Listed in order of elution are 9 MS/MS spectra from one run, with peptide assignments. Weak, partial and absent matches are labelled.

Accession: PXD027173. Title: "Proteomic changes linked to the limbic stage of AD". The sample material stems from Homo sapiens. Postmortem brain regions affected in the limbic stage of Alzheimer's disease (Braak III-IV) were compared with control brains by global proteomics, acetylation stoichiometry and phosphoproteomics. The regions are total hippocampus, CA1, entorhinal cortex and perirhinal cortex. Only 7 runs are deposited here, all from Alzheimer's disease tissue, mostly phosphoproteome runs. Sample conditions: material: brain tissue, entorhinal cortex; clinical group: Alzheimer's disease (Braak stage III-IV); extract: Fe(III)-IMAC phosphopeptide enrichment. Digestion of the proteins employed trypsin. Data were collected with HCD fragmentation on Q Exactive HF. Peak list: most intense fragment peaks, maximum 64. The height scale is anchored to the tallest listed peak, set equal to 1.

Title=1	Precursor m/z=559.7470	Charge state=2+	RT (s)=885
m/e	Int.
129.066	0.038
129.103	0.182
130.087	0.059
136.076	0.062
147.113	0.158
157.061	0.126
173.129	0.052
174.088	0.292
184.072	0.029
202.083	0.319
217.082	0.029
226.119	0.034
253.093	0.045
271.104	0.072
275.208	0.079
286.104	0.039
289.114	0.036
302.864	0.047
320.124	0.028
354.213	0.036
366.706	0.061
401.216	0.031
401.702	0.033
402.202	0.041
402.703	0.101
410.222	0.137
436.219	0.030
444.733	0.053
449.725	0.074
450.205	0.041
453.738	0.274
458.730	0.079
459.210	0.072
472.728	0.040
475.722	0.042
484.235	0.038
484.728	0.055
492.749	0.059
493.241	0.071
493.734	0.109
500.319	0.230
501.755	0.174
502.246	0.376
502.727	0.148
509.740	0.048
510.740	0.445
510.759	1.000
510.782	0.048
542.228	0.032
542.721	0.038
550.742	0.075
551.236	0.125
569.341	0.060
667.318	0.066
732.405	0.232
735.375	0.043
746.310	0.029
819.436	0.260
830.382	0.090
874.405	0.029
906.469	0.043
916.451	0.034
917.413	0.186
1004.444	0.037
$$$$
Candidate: NSSYS[+79.9663]PQKK [very strong, 99%]
Elemental formula: C44H72N13O19P; Theoretical neutral mass: 1117.4805 Da; Intensity explained: 65%; Protein match: Protein FAM171B (FAM171B, Q6P995); Protein's organism: Homo sapiens
Fragment annotation:
- 129.103: y1-H2O
- 130.087: y1-NH3
- 136.076: imm(Y)
- 147.113: y1
- 174.088: a2
- 184.072: b2-H2O
- 202.083: b2
- 226.119: int PQ
- 271.104: b3-H2O
- 275.208: y2
- 289.114: b3
- 354.213: int PQK
- 366.706: y6-H3PO4²⁺
- 410.222: y7-H3PO4²⁺
- 450.205: y7-H2O²⁺
- 453.738: y8-H3PO4²⁺
- 459.210: y7²⁺
- 500.319: y4
- 502.727: y8²⁺
- 510.759: prec-H3PO4²⁺
- 550.742: prec-H2O²⁺
- 551.236: prec-NH3²⁺
- 569.341: y5-H3PO4
- 667.318: y5
- 732.405: y6-H3PO4
- 746.310: b7-H3PO4
- 819.436: y7-H3PO4
- 830.382: y6
- 874.405: b8-H3PO4
- 906.469: y8-H3PO4
- 917.413: y7
- 1004.444: y8

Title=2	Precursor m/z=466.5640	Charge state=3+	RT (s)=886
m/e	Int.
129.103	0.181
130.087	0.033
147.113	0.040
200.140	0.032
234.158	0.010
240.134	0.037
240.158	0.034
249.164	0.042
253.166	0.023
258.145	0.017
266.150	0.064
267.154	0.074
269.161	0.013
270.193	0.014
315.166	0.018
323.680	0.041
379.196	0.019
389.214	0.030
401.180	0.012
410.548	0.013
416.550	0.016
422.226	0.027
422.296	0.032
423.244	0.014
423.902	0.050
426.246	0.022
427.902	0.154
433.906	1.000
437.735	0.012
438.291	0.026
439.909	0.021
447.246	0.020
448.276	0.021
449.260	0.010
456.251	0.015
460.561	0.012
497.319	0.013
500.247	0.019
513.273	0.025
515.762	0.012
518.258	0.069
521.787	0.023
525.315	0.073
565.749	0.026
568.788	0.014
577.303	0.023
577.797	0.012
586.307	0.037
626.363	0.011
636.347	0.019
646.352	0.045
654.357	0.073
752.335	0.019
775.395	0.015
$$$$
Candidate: IRSS[+79.9663]VEKENQK [weak, 50%] or IRS[+79.9663]SVEKENQK [weak, 50%]
The site of the modification is ambiguous.
Protein match: Peptidyl-prolyl cis-trans isomerase G (PPIG, Q13427); Protein's organism: Homo sapiens
Fragment annotation under the best match:
- 129.103: y1-H2O
- 130.087: y1-NH3
- 147.113: y1
- 253.166: b2-NH3
- 258.145: y2-NH3
- 270.193: b2
- 315.166: y5-NH3²⁺
- 323.680: y5²⁺
- 379.196: y6-H2O²⁺
- 389.214: y3
- 426.246: b4-H3PO4
- 433.906: prec-H3PO4³⁺
- 437.735: y7²⁺
- 456.251: b8-H3PO4²⁺
- 460.561: prec-H2O³⁺
- 500.247: y4-H2O
- 513.273: b9-H3PO4²⁺
- 515.762: y9-H3PO4²⁺
- 518.258: y4
- 525.315: b5-H3PO4
- 577.303: b10-H3PO4²⁺
- 646.352: y5
- 654.357: b6-H3PO4
- 752.335: b6
- 775.395: y6

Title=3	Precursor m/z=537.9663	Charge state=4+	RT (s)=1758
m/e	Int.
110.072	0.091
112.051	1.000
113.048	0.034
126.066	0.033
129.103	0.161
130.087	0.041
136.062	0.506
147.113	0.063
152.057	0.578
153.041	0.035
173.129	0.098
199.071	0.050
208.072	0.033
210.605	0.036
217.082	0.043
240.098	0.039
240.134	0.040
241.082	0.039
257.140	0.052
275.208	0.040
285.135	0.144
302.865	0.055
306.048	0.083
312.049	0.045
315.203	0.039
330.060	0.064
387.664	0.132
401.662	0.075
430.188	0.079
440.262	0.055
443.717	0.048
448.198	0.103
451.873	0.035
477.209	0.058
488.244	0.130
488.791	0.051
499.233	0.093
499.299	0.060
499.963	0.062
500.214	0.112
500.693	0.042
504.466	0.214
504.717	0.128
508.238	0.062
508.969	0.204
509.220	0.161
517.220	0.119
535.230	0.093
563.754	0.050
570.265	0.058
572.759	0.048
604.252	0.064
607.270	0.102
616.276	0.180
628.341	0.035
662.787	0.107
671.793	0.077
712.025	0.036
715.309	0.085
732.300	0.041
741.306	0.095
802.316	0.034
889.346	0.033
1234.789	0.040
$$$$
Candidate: HFYSSSES[+79.9663]EEEEESHKK [moderate, 70%] or HFYSSS[+79.9663]ESEEEEESHKK [very weak, 20%]
The site of the modification is ambiguous.
Protein match: SH3-containing GRB2-like protein 3-interacting protein 1 (SGIP1, Q9BQI5); Protein's organism: Homo sapiens
Fragment annotation under the best match:
- 110.072: imm(H)
- 129.103: y1-H2O
- 130.087: y1-NH3
- 147.113: y1
- 257.140: a2
- 275.208: y2
- 285.135: b2
- 430.188: b3-H2O
- 443.717: y7²⁺
- 448.198: b3
- 499.233: y8-H2O²⁺
- 499.299: y4
- 508.238: y8²⁺
- 517.220: b4-H2O
- 535.230: b4
- 563.754: y9-H2O²⁺
- 572.759: y9²⁺
- 604.252: b5-H2O
- 607.270: y10-H3PO4²⁺
- 628.341: y5
- 671.793: y11-H3PO4²⁺
- 715.309: y12-H3PO4²⁺

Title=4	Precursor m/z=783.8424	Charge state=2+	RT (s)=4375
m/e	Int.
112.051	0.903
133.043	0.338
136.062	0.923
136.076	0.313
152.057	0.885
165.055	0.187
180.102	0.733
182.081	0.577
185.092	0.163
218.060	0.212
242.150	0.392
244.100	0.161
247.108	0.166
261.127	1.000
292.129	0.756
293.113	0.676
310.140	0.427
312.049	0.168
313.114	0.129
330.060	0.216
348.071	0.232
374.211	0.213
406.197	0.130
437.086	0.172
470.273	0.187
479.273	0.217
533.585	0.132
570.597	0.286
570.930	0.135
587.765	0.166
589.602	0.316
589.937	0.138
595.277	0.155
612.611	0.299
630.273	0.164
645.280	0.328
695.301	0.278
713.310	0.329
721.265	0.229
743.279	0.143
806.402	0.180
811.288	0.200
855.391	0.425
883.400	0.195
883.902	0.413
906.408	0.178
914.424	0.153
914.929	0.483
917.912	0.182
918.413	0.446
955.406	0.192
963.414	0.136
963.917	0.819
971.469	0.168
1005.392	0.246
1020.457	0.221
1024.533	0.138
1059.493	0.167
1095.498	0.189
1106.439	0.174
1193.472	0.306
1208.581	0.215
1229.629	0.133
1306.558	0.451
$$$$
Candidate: LM[+15.9949]LSTSEYSQS[+79.9663]PK [moderate, 70%] or LM[+15.9949]LSTSEYS[+79.9663]QSPK [very weak, 15%] or something else [very weak, 15%]
The site of the modification is ambiguous.
Protein match: TP53-binding protein 1 (TP53BP1, Q12888); Protein's organism: Homo sapiens
Fragment annotation under the best match:
- 136.076: imm(Y)
- 261.127: b2
- 374.211: b3
- 1005.392: y8
- 1095.498: y10-H3PO4
- 1106.439: y9
- 1193.472: y10
- 1208.581: y11-H3PO4
- 1306.558: y11

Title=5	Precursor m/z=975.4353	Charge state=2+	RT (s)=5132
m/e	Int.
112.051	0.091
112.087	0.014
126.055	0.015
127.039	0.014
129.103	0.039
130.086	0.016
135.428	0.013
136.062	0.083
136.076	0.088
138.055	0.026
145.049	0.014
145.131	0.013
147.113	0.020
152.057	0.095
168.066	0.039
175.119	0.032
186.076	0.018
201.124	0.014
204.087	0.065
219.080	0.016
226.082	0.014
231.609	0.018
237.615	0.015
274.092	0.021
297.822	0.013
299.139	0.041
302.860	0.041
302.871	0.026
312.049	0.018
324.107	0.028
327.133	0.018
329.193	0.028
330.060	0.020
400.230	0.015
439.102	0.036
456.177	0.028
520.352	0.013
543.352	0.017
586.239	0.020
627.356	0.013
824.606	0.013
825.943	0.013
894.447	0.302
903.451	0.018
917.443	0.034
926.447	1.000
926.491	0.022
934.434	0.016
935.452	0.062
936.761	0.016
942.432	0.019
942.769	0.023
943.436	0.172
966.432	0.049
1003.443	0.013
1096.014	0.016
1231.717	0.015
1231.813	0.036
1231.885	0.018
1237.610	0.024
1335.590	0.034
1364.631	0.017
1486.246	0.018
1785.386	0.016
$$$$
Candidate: RS[+79.9663]YVSSGEM[+15.9949]MVGGLAPGR [weak, 45%] or RS[+79.9663]YVSSGEMM[+15.9949]VGGLAPGR [weak, 40%] or RSY[+79.9663]VSSGEM[+15.9949]MVGGLAPGR [very weak, 5%]
The site of the modification is ambiguous.
Protein match: Glial fibrillary acidic protein (GFAP, P14136); Protein's organism: Homo sapiens
Fragment annotation under the best match:
- 112.087: imm(R-NH3)
- 136.076: imm(Y)
- 175.119: y1
- 324.107: b2
- 329.193: y3
- 400.230: y4
- 586.239: b4
- 627.356: y7
- 926.447: prec-H3PO4²⁺
- 943.436: prec-CH4SO²⁺
- 966.432: prec-H2O²⁺
- 1364.631: y14

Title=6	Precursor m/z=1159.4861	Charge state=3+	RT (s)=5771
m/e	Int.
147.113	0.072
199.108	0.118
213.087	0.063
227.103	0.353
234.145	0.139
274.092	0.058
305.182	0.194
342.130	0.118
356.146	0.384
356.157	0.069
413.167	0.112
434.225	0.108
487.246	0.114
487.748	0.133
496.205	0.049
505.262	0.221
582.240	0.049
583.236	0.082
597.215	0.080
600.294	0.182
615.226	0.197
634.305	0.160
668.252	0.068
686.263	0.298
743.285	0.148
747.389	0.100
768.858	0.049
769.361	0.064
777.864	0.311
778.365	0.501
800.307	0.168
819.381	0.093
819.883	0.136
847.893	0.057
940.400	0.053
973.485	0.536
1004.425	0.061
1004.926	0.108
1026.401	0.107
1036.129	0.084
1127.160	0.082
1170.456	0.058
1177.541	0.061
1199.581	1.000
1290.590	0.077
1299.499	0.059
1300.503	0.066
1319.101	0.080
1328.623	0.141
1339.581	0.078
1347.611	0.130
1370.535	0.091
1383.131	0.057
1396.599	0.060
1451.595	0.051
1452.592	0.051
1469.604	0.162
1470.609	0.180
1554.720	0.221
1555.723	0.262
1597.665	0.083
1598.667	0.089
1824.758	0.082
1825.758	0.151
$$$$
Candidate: ASDPDEAGGPEGSEAVQSGT[+79.9663]PEEPEPELEAEASK [very strong, 98%]
Elemental formula: C139H215N36O66P; Theoretical neutral mass: 3475.4312 Da; Intensity explained: 90%; Protein match: Nucleolar protein 3 (NOL3, O60936); Protein's organism: Homo sapiens
Fragment annotation:
- 147.113: y1
- 199.108: int PE-CO
- 213.087: int DP
- 227.103: int PE
- 234.145: y2
- 305.182: y3
- 342.130: int PDE
- 356.146: int PEE
- 413.167: int PDEA
- 434.225: y4
- 487.246: y9²⁺
- 487.748: y9²⁺ 13C
- 505.262: y5
- 582.240: int PEEPE
- 597.215: b6-H2O
- 600.294: y11²⁺
- 615.226: b6
- 634.305: y6
- 668.252: b7-H2O
- 686.263: b7
- 743.285: b8
- 747.389: y7
- 768.858: y14-H2O²⁺
- 769.361: y14-H2O²⁺ 13C
- 777.864: y14²⁺
- 778.365: y14²⁺ 13C
- 800.307: b9
- 819.381: y15-H3PO4²⁺
- 819.883: y15-H3PO4²⁺ 13C
- 847.893: y16-H3PO4²⁺
- 940.400: y17²⁺
- 973.485: y9
- 1004.425: y18²⁺
- 1004.926: y18²⁺ 13C
- 1026.401: b11
- 1170.456: b13
- 1199.581: y11
- 1299.499: b14
- 1300.503: b14 13C
- 1328.623: y12
- 1370.535: b15
- 1451.595: b16-H2O
- 1452.592: b16-H2O 13C
- 1469.604: b16
- 1470.609: b16 13C
- 1554.720: y14
- 1555.723: y14 13C
- 1597.665: b17
- 1598.667: b17 13C
- 1824.758: b20-H3PO4
- 1825.758: b20-H3PO4 13C

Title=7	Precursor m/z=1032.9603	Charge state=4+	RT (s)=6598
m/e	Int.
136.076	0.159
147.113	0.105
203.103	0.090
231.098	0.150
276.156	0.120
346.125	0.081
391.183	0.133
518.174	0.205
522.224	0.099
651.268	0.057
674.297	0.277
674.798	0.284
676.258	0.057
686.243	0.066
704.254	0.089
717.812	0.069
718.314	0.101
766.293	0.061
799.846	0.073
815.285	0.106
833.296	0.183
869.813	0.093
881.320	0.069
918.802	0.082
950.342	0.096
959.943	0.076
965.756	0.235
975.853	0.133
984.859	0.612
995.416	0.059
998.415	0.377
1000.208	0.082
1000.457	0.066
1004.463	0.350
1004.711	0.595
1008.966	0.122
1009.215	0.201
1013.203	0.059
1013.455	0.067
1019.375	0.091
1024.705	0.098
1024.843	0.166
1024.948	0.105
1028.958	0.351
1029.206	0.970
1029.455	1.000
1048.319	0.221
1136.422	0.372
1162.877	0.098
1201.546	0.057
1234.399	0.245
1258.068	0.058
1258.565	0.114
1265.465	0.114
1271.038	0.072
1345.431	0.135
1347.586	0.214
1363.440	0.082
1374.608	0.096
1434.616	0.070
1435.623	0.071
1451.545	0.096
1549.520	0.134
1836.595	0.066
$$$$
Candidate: QS[+79.9663]PDHPTVGAGVLHITENGPTEVDYSPSDM[+15.9949]QDSSLSHK [very weak, 35%] or QSPDHPTVGAGVLHITENGPTEVDY[+79.9663]SPSDM[+15.9949]QDSSLSHK [very weak, 10%] or QSPDHPT[+79.9663]VGAGVLHITENGPTEVDYSPSDM[+15.9949]QDSSLSHK [very weak, 5%] or something else [weak, 50%]
The site of the modification is ambiguous.
Fragment annotation under the best match:
- 136.076: imm(Y)
- 147.113: y1
- 674.297: y12²⁺
- 674.798: y12²⁺ 13C
- 717.812: y13²⁺
- 718.314: y13²⁺ 13C
- 1258.068: b24-NH3²⁺
- 1258.565: b24-NH3²⁺ 13C
- 1347.586: y12
- 1434.616: y13
- 1435.623: y13 13C

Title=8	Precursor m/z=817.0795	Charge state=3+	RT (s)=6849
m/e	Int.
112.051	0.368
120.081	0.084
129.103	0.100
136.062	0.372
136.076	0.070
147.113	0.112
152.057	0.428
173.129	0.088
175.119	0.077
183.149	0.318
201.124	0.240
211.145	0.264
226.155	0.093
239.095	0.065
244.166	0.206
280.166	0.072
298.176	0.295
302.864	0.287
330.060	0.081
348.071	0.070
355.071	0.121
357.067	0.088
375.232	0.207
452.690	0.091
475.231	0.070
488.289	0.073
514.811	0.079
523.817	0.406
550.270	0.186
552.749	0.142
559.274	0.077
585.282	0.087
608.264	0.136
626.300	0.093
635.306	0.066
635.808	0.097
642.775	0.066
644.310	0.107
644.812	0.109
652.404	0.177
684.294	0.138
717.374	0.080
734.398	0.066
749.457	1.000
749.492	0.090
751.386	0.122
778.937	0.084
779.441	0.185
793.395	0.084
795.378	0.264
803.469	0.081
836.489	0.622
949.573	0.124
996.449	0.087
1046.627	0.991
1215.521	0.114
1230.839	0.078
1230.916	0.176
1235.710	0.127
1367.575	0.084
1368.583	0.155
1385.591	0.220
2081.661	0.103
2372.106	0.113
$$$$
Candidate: LSPFHGSS[+79.9663]PPQSTPLSPPPLTPK [moderate, 70%] or LSPFHGS[+79.9663]SPPQSTPLSPPPLTPK [very weak, 30%]
The site of the modification is ambiguous.
Protein match: Dedicator of cytokinesis protein 5 (DOCK5, Q9H7D0); Protein's organism: Homo sapiens
Fragment annotation under the best match:
- 120.081: imm(F)
- 129.103: y1-H2O
- 147.113: y1
- 173.129: a2
- 183.149: int PL-CO
- 201.124: b2
- 211.145: int PL
- 226.155: y2-H2O
- 244.166: y2
- 280.166: b3-H2O
- 298.176: b3
- 375.232: y7²⁺
- 514.811: y10-H2O²⁺
- 523.817: y10²⁺
- 559.274: b11-H3PO4²⁺
- 608.264: b11²⁺
- 642.775: b12-H2O²⁺
- 652.404: y6
- 749.457: y7
- 778.937: y15²⁺
- 795.378: b8-H3PO4
- 836.489: y8
- 949.573: y9
- 1046.627: y10
- 1215.521: b11
- 1385.591: b13-H2O

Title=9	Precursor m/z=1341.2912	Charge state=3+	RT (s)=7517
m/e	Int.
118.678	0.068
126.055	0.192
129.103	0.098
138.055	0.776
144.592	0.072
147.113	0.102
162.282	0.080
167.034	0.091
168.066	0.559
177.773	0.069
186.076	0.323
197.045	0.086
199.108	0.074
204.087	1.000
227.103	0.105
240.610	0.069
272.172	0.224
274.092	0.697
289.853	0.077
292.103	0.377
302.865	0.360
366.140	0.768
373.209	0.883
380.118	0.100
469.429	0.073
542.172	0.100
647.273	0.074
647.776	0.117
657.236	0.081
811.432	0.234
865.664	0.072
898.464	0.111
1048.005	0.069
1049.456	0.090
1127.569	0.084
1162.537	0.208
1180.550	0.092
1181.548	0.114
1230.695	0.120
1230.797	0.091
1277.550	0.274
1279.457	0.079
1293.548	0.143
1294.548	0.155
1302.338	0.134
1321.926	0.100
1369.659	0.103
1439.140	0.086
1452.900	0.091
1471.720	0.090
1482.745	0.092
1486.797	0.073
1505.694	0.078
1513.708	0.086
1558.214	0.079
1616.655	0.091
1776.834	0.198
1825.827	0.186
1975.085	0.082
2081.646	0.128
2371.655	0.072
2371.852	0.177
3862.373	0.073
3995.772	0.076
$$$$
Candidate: KQQGLEDAEQELLSDDASSVSQIQS[+79.9663]QTQSPQNVPEK [weak, 50%] or something else [weak, 50%]
Fragment annotation:
- 129.103: y1-H2O
- 147.113: y1
- 373.209: y3
- 811.432: y7
- 898.464: y8
- 1127.569: y10
- 1369.659: b12
- 1439.140: b26-H2O²⁺
- 1482.745: b13
- 1513.708: b28-H3PO4²⁺